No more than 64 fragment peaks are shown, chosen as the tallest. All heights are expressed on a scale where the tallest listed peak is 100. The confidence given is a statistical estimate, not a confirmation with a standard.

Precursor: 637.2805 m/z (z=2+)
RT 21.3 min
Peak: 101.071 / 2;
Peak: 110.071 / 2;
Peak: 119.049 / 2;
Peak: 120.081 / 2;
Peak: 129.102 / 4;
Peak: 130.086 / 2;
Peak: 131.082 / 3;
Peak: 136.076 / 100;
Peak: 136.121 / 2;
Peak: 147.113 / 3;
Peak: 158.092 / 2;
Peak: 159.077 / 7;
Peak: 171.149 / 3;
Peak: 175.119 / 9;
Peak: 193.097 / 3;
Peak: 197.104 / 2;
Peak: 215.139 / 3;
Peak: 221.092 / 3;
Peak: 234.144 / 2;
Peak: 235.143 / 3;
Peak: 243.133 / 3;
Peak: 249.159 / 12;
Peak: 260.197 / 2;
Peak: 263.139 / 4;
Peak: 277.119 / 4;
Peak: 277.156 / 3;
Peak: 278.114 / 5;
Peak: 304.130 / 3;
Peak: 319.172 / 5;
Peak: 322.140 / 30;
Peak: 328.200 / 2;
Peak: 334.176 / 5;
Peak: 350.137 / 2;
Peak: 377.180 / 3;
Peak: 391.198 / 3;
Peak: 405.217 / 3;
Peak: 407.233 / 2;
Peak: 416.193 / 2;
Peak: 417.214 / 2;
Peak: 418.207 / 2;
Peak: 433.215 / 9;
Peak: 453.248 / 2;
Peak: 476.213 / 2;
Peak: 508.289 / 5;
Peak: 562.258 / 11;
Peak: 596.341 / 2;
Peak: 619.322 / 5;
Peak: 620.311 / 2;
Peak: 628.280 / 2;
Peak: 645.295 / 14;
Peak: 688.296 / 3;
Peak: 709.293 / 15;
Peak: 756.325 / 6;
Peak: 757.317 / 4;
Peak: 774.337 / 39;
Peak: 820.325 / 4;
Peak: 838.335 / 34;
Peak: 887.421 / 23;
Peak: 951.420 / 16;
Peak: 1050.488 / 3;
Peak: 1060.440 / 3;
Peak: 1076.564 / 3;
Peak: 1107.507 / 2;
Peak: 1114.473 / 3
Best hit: TGYIEM[Oxidation]ENGSR picked at isotope +1
Est. probability: 0.90
Could also be: none
Modifications: oxidation on M6; Calculated mass: 1271.5452 Da; Intensity explained: 79%; Measured neutral mass: 1272.546 Da (M+1 peak); Order taken from the database: T1-G2, G9-S10
Peak annotations:
175.12 → y1 +R
319.17 → y3 +GS
433.22 → y4 +N
562.26 → y5 +E
709.29 → y6 +M[Oxidation]
838.34 → y7 +E
951.42 → y8 +I
476.21 → y8 2+
1114.47 → y9 +Y
159.08 → b2 +TG
322.14 → b3 +Y
158.09 → y1-NH3
416.19 → y4-NH3
645.30 → y6-CH4SO
774.34 → y7-CH4SO
820.33 → y7-H2O
887.42 → y8-CH4SO
1050.49 → y9-CH4SO
1107.51 → y10-CH4SO
304.13 → b3-H2O
417.21 → b4-H2O
131.08 → a2
193.10 → internal GY-CO
215.14 → internal IE-CO
221.09 → internal GY
243.13 → internal IE
249.16 → internal YI-CO
277.16 → internal YI
334.18 → internal GYI
136.08 → imm Y

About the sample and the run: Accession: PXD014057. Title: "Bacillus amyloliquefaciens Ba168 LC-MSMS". Origin (species): Bacillus amyloliquefaciens. Sample conditions: strain: Ba168 (CGMCC 6462); material: culture supernatant proteins; medium: inorganic nitrogen medium (glucose, ammonium sulfate); time: 72 h; extract: ammonium sulfate precipitate, tryptic digest. Enzyme: trypsin. The data come from Q Exactive.